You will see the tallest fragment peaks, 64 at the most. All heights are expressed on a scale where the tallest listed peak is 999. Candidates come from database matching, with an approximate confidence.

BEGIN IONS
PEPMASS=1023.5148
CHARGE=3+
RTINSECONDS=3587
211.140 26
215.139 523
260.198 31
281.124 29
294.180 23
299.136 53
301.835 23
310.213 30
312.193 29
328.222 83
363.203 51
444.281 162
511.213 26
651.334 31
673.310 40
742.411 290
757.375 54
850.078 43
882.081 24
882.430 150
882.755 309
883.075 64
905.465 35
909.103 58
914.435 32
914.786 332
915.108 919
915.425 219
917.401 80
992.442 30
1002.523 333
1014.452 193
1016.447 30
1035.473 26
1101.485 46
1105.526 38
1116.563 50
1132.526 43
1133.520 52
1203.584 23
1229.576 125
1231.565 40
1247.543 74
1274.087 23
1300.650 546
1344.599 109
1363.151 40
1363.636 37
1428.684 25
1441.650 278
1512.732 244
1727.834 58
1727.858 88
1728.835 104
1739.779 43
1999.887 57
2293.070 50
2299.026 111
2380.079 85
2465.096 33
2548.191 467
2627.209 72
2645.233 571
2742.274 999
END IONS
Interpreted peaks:
mz,ion
1300.65,y12
215.14,b2
1002.52,y9
742.41,y7
1512.73,y14
444.28,y4
1727.86,y16
328.22,b3
2627.21,y25-NH3
299.14,PSN internal
363.20,PPPA internal
1116.56,y10
905.47,y8
914.44,y26(3+)
260.20,y2
310.21,b3-H2O
281.12,PSN-H2O internal
511.21,PDPSN internal
1428.68,b14
1274.09,y24(2+)
1203.58,y11
Candidate sequences:
1) TLLPPPASFSNTDSKPDPSNPYPSNPSLK [0.99]
Modifications: none; Molecular formula: C137H210N34O46; Error: +2.8 ppm; Share of listed intensity explained: 31%; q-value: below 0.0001; Source protein: Uncharacterized protein (SMACR_00557, A0A8S9A5M3); Neutral mass: 3067.523 Da; Residues whose order the peaks leave open: T1-L2, P6-D13, P16-D17, P23-N25, P26-S27, L28-K29

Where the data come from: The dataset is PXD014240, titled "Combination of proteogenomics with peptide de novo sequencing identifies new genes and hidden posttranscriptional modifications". The sample comes from Sordaria macrospora. Protease used: trypsin.